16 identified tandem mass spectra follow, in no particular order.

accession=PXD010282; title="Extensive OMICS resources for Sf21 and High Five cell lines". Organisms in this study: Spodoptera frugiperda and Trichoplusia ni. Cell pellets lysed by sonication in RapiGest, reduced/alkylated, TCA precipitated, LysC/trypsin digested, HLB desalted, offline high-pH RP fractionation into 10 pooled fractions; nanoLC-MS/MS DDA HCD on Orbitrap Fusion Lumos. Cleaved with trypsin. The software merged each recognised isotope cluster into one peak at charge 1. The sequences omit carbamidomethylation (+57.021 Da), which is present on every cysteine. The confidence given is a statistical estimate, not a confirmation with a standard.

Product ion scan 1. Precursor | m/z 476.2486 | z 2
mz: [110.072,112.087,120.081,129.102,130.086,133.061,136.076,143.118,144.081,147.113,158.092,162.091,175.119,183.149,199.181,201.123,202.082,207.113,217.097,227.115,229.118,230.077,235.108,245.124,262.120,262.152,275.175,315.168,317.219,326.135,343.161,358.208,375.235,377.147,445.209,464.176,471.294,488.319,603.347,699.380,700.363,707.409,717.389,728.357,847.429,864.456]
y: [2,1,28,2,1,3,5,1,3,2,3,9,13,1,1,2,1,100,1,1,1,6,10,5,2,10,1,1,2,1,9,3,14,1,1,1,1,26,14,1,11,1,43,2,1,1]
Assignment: SFNDLLSR (confidence 99%)
Molecular formula: C41H66N12O14
Share of listed intensity explained: 88%
Interpreted peaks: 175.119 y1, 262.152 y2, 375.235 y3, 488.319 y4, 603.347 y5, 717.389 y6, 864.456 y7, 235.108 b2, 464.176 b4, 158.092 y1-NH3, 245.124 y2-NH3, 358.208 y3-NH3, 471.294 y4-NH3, 699.380 y6-H2O, 700.363 y6-NH3, 847.429 y7-NH3, 217.097 b2-H2O, 207.113 a2, 201.123 int LS, 202.082 int ND-CO, 229.118 int DL, 230.077 int ND, 262.120 int FN, 343.161 int NDL, 377.147 int FND, 112.087 immonium R-NH3, 120.081 immonium F

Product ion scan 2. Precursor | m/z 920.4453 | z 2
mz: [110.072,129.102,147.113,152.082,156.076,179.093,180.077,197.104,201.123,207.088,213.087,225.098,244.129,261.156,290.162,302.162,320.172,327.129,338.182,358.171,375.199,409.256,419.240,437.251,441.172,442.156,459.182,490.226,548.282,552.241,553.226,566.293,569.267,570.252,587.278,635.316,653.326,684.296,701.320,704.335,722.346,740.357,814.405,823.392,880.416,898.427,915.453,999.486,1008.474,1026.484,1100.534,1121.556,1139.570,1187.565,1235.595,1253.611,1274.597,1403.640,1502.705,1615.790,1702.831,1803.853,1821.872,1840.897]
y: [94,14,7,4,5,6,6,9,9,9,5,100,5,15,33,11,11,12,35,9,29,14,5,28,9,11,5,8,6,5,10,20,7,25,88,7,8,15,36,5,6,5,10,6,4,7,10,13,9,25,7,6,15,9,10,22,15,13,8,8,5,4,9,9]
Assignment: HSLVESSTGQINPDNNK (confidence 99%)
Molecular formula: C75H122N24O30
Share of listed intensity explained: 86%
Interpreted peaks: 147.113 y1, 261.156 y2, 375.199 y3, 490.226 y4, 587.278 y5, 701.320 y6, 814.405 y7, 999.486 y9, 1100.534 y10, 1187.565 y11, 1274.597 y12, 1403.640 y13, 1502.705 y14, 1615.790 y15, 1702.831 y16, 225.098 b2, 338.182 b3, 437.251 b4, 566.293 b5, 653.326 b6, 740.357 b7, 898.427 b9, 1026.484 b10, 1139.570 b11, 1253.611 b12, 129.102 y1-H2O, 244.129 y2-NH3, 358.171 y3-NH3, 569.267 y5-H2O, 570.252 y5-NH3, 684.296 y6-NH3, 207.088 b2-H2O, 320.172 b3-H2O, 419.240 b4-H2O, 548.282 b5-H2O, 635.316 b6-H2O, 722.346 b7-H2O, 823.392 b8-H2O, 880.416 b9-H2O, 1008.474 b10-H2O, 1121.556 b11-H2O, 1235.595 b12-H2O, 197.104 a2, 409.256 a4, 201.123 int SL, 213.087 int PD, 327.129 int NPD, 441.172 int NPDN, 110.072 immonium H

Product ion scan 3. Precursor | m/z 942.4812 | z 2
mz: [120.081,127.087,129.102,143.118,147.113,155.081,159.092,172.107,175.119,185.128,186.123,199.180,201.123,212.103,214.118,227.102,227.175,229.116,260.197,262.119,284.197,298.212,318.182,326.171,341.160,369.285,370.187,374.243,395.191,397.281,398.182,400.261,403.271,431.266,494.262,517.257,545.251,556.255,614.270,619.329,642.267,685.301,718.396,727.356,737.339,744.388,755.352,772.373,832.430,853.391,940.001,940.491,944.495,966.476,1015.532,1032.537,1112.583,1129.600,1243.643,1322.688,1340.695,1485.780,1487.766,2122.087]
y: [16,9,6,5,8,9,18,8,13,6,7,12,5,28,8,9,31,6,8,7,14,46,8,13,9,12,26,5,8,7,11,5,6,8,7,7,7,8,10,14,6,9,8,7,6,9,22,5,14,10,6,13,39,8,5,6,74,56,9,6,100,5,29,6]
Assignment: GPGWFNLPAPEVTEELK (confidence 99%)
Molecular formula: C88H130N20O26
Share of listed intensity explained: 42%
Interpreted peaks: 147.113 y1, 260.197 y2, 619.329 y5, 718.396 y6, 944.495 y8, 1015.532 y9, 1112.583 y10, 155.081 b2, 212.103 b3, 398.182 b4, 545.251 b5, 772.373 b7, 129.102 y1-H2O, 1322.688 y12-NH3, 642.267 b6-NH3, 755.352 b7-NH3, 127.087 a2, 370.187 a4, 517.257 a5, 326.171 int PEV, 341.160 int PGW, 395.191 int PAPE, 494.262 int PAPEV, 685.301 int PEVTEE, 120.081 immonium F, 159.092 immonium W

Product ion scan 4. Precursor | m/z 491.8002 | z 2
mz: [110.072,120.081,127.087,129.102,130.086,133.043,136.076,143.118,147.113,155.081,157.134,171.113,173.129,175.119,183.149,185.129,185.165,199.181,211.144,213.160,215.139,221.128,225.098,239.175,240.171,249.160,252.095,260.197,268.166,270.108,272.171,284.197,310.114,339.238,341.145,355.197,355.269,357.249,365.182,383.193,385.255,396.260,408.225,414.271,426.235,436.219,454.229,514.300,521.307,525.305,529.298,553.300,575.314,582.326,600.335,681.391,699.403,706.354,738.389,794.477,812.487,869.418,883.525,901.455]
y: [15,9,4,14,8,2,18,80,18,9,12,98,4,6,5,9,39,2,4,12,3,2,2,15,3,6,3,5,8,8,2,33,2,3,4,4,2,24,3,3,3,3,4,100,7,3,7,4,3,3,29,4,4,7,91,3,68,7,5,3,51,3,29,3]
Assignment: VALVADGPLK (confidence 99%)
Molecular formula: C45H79N11O13
Share of listed intensity explained: 83%
Interpreted peaks: 147.113 y1, 260.197 y2, 357.249 y3, 414.271 y4, 529.298 y5, 600.335 y6, 699.403 y7, 812.487 y8, 883.525 y9, 171.113 b2, 284.197 b3, 129.102 y1-H2O, 130.086 y1-NH3, 339.238 y3-H2O, 396.260 y4-H2O, 582.326 y6-H2O, 681.391 y7-H2O, 794.477 y8-H2O, 143.118 a2, 127.087 int GP-CO, 155.081 int GP, 157.134 int AL-CO, 183.149 int PL-CO, 185.129 int AL, 185.165 int LV-CO, 211.144 int PL, 213.160 int LV, 268.166 int GPL, 270.108 int DGP, 341.145 int ADGP, 383.193 int DGPL

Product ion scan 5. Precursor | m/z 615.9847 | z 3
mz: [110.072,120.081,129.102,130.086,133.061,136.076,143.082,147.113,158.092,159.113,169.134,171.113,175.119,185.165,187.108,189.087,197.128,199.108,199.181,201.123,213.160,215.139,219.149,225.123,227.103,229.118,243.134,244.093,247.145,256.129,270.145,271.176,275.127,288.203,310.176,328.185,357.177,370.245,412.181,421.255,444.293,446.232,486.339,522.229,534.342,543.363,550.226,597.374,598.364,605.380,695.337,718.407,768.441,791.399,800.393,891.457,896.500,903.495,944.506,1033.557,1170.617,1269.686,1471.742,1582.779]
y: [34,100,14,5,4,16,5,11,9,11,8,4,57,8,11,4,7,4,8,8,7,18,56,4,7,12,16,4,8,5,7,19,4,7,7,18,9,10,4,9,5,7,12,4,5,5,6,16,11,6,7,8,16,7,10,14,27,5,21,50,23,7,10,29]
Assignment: FVQSDVHHQYAIVFR (confidence 99%)
Molecular formula: C86H124N24O22
Share of listed intensity explained: 56%
Interpreted peaks: 175.119 y1, 421.255 y3, 534.342 y4, 605.380 y5, 768.441 y6, 896.500 y7, 1033.557 y8, 1170.617 y9, 1269.686 y10, 1471.742 y12, 247.145 b2, 158.092 y1-NH3, 1582.779 y13-NH3, 791.399 y13-H2O^2, 219.149 a2, 185.165 int IV-CO, 213.160 int IV, 275.127 int HH, 110.072 immonium H, 120.081 immonium F, 136.076 immonium Y

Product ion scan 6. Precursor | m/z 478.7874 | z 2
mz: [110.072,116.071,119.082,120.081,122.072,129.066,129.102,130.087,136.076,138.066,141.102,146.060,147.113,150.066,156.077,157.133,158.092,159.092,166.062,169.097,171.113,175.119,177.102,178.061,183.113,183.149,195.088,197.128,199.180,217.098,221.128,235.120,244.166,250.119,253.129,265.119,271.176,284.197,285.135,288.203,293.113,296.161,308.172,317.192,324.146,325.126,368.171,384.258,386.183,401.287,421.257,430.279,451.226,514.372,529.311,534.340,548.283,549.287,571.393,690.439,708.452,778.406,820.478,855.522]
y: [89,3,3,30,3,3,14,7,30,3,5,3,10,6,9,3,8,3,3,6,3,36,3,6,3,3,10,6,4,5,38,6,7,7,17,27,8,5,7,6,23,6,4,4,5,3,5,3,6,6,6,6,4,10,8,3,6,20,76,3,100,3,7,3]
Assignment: TFHGLILR (confidence 99%)
Molecular formula: C45H73N13O10
Share of listed intensity explained: 60%
Interpreted peaks: 175.119 y1, 288.203 y2, 401.287 y3, 514.372 y4, 571.393 y5, 708.452 y6, 855.522 y7, 386.183 b3, 158.092 y1-NH3, 271.176 y2-NH3, 384.258 y3-NH3, 368.171 b3-H2O, 221.128 a2, 171.113 int GL, 195.088 int HG, 284.197 int GLI, 285.135 int FH, 308.172 int HGL, 421.257 int HGLI, 110.072 immonium H, 120.081 immonium F

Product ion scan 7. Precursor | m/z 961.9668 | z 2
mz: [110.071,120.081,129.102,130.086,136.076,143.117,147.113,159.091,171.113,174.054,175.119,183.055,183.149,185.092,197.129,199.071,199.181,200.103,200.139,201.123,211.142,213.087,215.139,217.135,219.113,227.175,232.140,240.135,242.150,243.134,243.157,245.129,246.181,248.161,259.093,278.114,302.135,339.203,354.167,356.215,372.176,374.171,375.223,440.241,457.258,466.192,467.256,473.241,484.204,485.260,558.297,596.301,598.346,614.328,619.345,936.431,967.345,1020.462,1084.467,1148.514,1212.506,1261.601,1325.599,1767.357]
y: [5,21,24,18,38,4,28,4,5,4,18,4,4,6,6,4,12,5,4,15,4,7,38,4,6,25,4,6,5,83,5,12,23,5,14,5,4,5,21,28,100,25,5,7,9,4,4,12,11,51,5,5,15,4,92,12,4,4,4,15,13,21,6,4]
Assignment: IEELLIEM[Oxidation]SDDPFEVK (confidence 99%)
Molecular formula: C85H135N17O31S
Share of listed intensity explained: 76%
Interpreted peaks: 147.113 y1, 246.181 y2, 375.223 y3, 619.345 y5, 936.431 y8, 1212.506 y10, 1325.599 y11, 243.134 b2, 372.176 b3, 485.260 b4, 598.346 b5, 129.102 y1-H2O, 130.086 y1-NH3, 1148.514 y10-CH4SO, 1261.601 y11-CH4SO, 354.167 b3-H2O, 215.139 a2, 185.092 int DP-CO, 199.181 int LL-CO, 213.087 int DP, 217.135 int PF-CO, 227.175 int LL, 245.129 int PF, 259.093 int EE, 356.215 int ELL, 374.171 int PFE, 473.241 int PFEV, 120.081 immonium F

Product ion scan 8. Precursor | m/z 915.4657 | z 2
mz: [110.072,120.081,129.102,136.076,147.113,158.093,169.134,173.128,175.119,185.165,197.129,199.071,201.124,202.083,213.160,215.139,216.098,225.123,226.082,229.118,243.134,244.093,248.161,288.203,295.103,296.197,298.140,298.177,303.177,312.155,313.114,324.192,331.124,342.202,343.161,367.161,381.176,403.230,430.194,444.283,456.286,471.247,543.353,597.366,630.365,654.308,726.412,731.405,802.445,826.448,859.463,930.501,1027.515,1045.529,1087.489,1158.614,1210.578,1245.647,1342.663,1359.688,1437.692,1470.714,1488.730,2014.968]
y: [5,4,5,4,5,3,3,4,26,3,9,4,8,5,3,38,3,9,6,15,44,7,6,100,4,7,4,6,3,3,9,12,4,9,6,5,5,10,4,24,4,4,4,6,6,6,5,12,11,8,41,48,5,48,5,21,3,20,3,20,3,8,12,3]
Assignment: ELVENSLDAGATNIDIR (confidence 99%)
Molecular formula: C76H128N22O30
Share of listed intensity explained: 79%
Interpreted peaks: 175.119 y1, 288.203 y2, 403.230 y3, 731.405 y6, 802.445 y7, 859.463 y8, 930.501 y9, 1045.529 y10, 1158.614 y11, 1245.647 y12, 1359.688 y13, 1488.730 y14, 243.134 b2, 342.202 b3, 471.247 b4, 158.093 y1-NH3, 1027.515 y10-H2O, 1342.663 y13-NH3, 1470.714 y14-H2O, 225.123 b2-H2O, 324.192 b3-H2O, 654.308 b6-H2O, 215.139 a2, 173.128 int SL-CO, 185.165 int LV-CO, 201.124 int SL, 202.083 int NS, 213.160 int LV, 216.098 int TN, 226.082 int EN-H2O, 229.118 int VE, 244.093 int EN, 313.114 int ENS-H2O, 331.124 int ENS, 343.161 int VEN, 430.194 int VENS

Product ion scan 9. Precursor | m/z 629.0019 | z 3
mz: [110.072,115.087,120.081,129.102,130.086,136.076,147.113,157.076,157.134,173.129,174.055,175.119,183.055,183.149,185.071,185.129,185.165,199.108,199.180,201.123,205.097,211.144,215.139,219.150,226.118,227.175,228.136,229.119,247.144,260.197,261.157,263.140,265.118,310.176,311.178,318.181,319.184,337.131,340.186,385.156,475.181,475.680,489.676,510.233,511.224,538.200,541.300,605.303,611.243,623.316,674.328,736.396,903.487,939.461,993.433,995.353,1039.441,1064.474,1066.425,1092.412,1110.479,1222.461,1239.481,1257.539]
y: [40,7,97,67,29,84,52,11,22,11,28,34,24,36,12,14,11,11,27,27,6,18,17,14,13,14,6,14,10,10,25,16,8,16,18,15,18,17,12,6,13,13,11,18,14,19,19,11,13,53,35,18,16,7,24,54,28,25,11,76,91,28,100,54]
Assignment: HSDLGLLPLECLYLNK (confidence 90%)
Molecular formula: C85H137N21O25S
Share of listed intensity explained: 25%
Interpreted peaks: 147.113 y1, 261.157 y2, 939.461 y7, 510.233 b5, 623.316 b6, 736.396 b7, 129.102 y1-H2O, 130.086 y1-NH3, 605.303 b6-H2O, 340.186 int PLE, 110.072 immonium H, 136.076 immonium Y

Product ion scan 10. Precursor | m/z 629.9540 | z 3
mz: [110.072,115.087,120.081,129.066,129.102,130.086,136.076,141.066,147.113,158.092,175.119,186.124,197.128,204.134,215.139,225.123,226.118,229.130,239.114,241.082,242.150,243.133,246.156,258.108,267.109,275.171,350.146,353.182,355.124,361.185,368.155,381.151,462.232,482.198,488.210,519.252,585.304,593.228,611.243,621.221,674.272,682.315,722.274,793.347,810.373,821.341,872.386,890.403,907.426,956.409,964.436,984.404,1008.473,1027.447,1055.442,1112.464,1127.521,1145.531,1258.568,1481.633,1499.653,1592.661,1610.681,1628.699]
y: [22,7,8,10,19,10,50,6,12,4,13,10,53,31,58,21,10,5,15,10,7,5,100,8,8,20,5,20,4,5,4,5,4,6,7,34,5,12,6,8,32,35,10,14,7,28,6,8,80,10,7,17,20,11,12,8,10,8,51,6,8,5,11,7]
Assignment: ELQENEHTPQYGTDAR (confidence 99%)
Molecular formula: C78H118N24O31
Share of listed intensity explained: 57%
Interpreted peaks: 175.119 y1, 246.156 y2, 361.185 y3, 462.232 y4, 519.252 y5, 682.315 y6, 810.373 y7, 907.426 y8, 1008.473 y9, 1145.531 y10, 243.133 b2, 158.092 y1-NH3, 229.130 y2-NH3, 793.347 y7-NH3, 890.403 y8-NH3, 1127.521 y10-H2O, 1499.653 y13-H2O, 1628.699 y14-NH3, 225.123 b2-H2O, 353.182 b3-H2O, 215.139 a2, 226.118 int PQ, 239.114 int HT, 242.150 int LQ, 258.108 int QE, 267.109 int EH, 350.146 int EHT-H2O, 368.155 int EHT, 381.151 int NEH, 482.198 int NEHT, 110.072 immonium H, 136.076 immonium Y

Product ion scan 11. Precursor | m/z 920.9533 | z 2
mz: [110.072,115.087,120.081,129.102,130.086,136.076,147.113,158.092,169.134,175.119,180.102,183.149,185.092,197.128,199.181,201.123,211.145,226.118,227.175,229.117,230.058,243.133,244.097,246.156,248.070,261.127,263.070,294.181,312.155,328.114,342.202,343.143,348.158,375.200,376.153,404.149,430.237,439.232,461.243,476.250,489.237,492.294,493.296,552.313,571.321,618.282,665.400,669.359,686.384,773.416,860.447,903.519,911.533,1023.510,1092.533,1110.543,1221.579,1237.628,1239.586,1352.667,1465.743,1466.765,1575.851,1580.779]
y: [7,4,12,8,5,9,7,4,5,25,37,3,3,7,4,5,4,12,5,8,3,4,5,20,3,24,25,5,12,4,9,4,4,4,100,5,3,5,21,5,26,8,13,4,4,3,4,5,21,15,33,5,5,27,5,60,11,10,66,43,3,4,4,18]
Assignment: IM[Oxidation]DLLESYSSPLTEAR (confidence 99%)
Molecular formula: C79H129N19O29S
Share of listed intensity explained: 77%
Interpreted peaks: 175.119 y1, 246.156 y2, 375.200 y3, 476.250 y4, 686.384 y6, 773.416 y7, 860.447 y8, 1023.510 y9, 1110.543 y10, 1239.586 y11, 1352.667 y12, 1465.743 y13, 1580.779 y14, 261.127 b2, 376.153 b3, 489.237 b4, 158.092 y1-NH3, 571.321 y5-H2O, 669.359 y6-NH3, 1092.533 y10-H2O, 1221.579 y11-H2O, 197.128 b2-CH4SO, 312.155 b3-CH4SO, 348.158 a3, 461.243 a4, 183.149 int PL-CO, 185.092 int SP, 199.181 int LL-CO, 201.123 int DL-CO, 211.145 int PL, 227.175 int LL, 229.117 int DL, 243.133 int LE, 263.070 int M[Oxidation]D, 342.202 int DLL, 136.076 immonium Y

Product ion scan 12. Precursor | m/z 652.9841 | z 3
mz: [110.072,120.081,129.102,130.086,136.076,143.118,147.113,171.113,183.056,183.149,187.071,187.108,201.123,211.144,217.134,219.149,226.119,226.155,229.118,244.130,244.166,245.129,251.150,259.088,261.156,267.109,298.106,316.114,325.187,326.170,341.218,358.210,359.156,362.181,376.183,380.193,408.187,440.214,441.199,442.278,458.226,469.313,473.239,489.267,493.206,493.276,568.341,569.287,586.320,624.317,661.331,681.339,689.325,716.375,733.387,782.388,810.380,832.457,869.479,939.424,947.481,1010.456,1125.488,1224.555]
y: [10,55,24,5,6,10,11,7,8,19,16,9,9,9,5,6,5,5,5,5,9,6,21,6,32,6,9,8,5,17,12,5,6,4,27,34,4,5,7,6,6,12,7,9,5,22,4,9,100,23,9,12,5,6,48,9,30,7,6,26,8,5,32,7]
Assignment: LHELMGEEADVFPIDNK (confidence 99%)
Molecular formula: C86H133N21O29S
Share of listed intensity explained: 82%
Interpreted peaks: 147.113 y1, 261.156 y2, 376.183 y3, 489.267 y4, 586.320 y5, 733.387 y6, 832.457 y7, 947.481 y8, 251.150 b2, 380.193 b3, 493.276 b4, 624.317 b5, 681.339 b6, 810.380 b7, 939.424 b8, 1010.456 b9, 1125.488 b10, 1224.555 b11, 129.102 y1-H2O, 130.086 y1-NH3, 244.130 y2-NH3, 359.156 y3-NH3, 569.287 y5-NH3, 362.181 b3-H2O, 782.388 a7, 183.149 int PI-CO, 187.071 int GE, 201.123 int ID-CO, 211.144 int PI, 217.134 int FP-CO, 229.118 int ID, 245.129 int FP, 267.109 int HE, 298.106 int GEE-H2O, 316.114 int GEE, 326.170 int PID, 358.210 int FPI, 440.214 int PIDN, 473.239 int FPID, 110.072 immonium H, 120.081 immonium F

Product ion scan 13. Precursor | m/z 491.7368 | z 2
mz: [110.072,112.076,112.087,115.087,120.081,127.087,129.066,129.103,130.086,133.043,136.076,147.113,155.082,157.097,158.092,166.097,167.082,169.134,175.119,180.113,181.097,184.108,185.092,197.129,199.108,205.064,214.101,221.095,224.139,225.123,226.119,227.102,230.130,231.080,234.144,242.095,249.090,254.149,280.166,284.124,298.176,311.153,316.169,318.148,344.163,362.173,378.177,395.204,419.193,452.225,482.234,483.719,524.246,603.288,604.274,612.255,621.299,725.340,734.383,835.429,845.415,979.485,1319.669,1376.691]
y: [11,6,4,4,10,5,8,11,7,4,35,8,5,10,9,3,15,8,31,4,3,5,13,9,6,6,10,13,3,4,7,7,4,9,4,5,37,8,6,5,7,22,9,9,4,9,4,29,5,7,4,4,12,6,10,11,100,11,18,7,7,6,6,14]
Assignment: M[Oxidation]TLPEGYR (confidence 99%)
Molecular formula: C42H67N11O14S
Share of listed intensity explained: 58%
Interpreted peaks: 175.119 y1, 395.204 y3, 524.246 y4, 621.299 y5, 311.153 y5^2, 734.383 y6, 835.429 y7, 249.090 b2, 362.173 b3, 158.092 y1-NH3, 378.177 y3-NH3, 603.288 y5-H2O, 604.274 y5-NH3, 185.092 b2-CH4SO, 231.080 b2-H2O, 298.176 b3-CH4SO, 344.163 b3-H2O, 221.095 a2, 199.108 int PE-CO, 227.102 int PE, 284.124 int PEG, 112.087 immonium R-NH3, 136.076 immonium Y

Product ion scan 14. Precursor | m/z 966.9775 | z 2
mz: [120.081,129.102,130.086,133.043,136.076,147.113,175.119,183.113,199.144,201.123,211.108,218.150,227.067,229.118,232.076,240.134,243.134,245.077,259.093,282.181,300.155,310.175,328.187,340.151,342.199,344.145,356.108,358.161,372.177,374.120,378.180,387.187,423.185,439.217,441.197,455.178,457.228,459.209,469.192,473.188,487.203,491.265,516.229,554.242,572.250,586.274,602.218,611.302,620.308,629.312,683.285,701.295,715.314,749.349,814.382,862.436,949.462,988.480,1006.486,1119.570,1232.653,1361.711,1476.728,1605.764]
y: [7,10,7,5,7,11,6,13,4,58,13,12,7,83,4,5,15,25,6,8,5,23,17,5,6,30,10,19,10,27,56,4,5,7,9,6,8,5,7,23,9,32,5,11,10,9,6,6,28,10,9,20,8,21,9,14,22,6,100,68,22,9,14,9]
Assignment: EVVEDEILGSLEELCAK (confidence 99%)
Molecular formula: C82H137N19O32S
Share of listed intensity explained: 87%
Interpreted peaks: 147.113 y1, 218.150 y2, 378.180 y3, 491.265 y4, 620.308 y5, 749.349 y6, 862.436 y7, 949.462 y8, 1006.486 y9, 1119.570 y10, 1232.653 y11, 1476.728 y13, 1605.764 y14, 229.118 b2, 328.187 b3, 457.228 b4, 572.250 b5, 701.295 b6, 814.382 b7, 129.102 y1-H2O, 130.086 y1-NH3, 988.480 y9-H2O, 211.108 b2-H2O, 310.175 b3-H2O, 439.217 b4-H2O, 554.242 b5-H2O, 683.285 b6-H2O, 201.123 a2, 199.144 int VV, 227.067 int ED-H2O, 232.076 int CA, 243.134 int EI, 245.077 int ED, 259.093 int EE, 340.151 int DEI-H2O, 344.145 int VED, 356.108 int EDE-H2O, 358.161 int DEI, 372.177 int LEE, 374.120 int EDE, 387.187 int GSLE, 459.209 int SLEE, 473.188 int VEDE, 487.203 int EDEI, 133.043 immonium C(cam)

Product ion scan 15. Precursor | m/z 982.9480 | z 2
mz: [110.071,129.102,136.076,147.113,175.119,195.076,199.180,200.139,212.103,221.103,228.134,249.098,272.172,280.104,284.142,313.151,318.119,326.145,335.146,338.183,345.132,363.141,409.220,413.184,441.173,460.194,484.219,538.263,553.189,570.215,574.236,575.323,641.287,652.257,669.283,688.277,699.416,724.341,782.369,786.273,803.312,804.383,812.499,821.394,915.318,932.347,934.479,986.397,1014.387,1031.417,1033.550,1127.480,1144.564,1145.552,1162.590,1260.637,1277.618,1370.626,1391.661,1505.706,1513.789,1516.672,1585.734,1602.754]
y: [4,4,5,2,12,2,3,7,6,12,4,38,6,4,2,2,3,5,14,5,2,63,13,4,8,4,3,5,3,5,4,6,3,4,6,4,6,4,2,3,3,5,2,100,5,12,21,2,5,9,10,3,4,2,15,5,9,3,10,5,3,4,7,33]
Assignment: [Gln->pyro-Glu]-QHNPNNDEVIPWEAYR (confidence 99%)
Molecular formula: C87H121N25O28
Share of listed intensity explained: 84%
Interpreted peaks: 175.119 y1, 338.183 y2, 409.220 y3, 538.263 y4, 724.341 y5, 821.394 y6, 934.479 y7, 1033.550 y8, 1162.590 y9, 1277.618 y10, 1391.661 y11, 1505.706 y12, 1602.754 y13, 249.098 b2, 363.141 b3, 460.194 b4, 574.236 b5, 688.277 b6, 803.312 b7, 932.347 b8, 1031.417 b9, 1585.734 y13-NH3, 345.132 b3-H2O, 786.273 b7-NH3, 915.318 b8-NH3, 1014.387 b9-NH3, 1127.480 b10-NH3, 221.103 a2, 335.146 a3, 212.103 int NP, 284.142 int PW, 326.145 int NPN, 413.184 int PWE, 441.173 int PNND, 484.219 int PWEA, 570.215 int PNNDE, 669.283 int PNNDEV, 110.071 immonium H, 136.076 immonium Y

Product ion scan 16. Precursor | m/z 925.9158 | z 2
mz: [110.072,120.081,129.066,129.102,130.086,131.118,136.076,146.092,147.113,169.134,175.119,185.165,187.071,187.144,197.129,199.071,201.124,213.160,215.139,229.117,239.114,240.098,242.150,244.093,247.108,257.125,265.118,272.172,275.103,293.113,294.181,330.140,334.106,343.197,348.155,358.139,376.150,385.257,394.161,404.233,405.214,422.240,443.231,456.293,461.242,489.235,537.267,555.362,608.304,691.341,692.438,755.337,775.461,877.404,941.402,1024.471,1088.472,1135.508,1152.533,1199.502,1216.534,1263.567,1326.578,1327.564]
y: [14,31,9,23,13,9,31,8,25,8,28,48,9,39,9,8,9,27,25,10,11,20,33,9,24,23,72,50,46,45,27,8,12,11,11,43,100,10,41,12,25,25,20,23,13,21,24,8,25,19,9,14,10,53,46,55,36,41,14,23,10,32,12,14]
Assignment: EYTLQQFGEM[Oxidation]ADQFK (confidence 99%)
Molecular formula: C82H119N19O28S
Share of listed intensity explained: 66%
Interpreted peaks: 147.113 y1, 294.181 y2, 422.240 y3, 537.267 y4, 608.304 y5, 755.337 y6, 941.402 y8, 1088.472 y9, 1216.534 y10, 293.113 b2, 394.161 b3, 129.102 y1-H2O, 130.086 y1-NH3, 405.214 y3-NH3, 691.341 y6-CH4SO, 877.404 y8-CH4SO, 1024.471 y9-CH4SO, 1152.533 y10-CH4SO, 1199.502 y10-NH3, 1326.578 y11-H2O, 1327.564 y11-NH3, 275.103 b2-H2O, 376.150 b3-H2O, 489.235 b4-H2O, 265.118 a2, 187.071 int GE, 187.144 int TL-CO, 197.129 int TL-H2O, 215.139 int TL, 242.150 int LQ, 244.093 int DQ, 257.125 int QQ, 334.106 int GEM[Oxidation], 343.197 int TLQ, 120.081 immonium F, 136.076 immonium Y